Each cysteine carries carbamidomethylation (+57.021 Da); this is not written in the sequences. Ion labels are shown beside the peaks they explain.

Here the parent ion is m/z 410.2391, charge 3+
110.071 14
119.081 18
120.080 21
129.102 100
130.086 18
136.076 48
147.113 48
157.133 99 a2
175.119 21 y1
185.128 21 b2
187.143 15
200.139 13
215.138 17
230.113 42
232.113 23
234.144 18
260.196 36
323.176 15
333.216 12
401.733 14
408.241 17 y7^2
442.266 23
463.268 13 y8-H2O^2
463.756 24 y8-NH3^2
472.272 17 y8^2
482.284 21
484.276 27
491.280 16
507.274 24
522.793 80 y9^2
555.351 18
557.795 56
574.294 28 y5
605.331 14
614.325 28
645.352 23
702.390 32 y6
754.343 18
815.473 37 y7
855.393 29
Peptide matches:
1) AITQLKENVGR	0.99
Chemical formula: C52H93N17O17 | Theoretical neutral mass: 1227.6935 Da | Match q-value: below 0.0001 | From protein: Tryptophan synthase alpha chain (trpA, A0A6N2US56) | Residues: 248-258 | Neutral mass: 1227.695 Da | Order not fixed by the main ion series: A1-I2, E7-G10
Another precursor seems to contribute: KIEAIANSAVSK (3+, m/z 410.91): y1 (147.113), y2 (234.144), y3 (333.216), b4 (442.266), y5 (491.280), b5 (555.351)

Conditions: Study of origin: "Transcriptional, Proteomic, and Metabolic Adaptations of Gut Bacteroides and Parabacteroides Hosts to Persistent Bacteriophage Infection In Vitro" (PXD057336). Proteins were cut into peptides with trypsin. The fragmentation method was HCD, and the measurements were made on Orbitrap Exploris 480.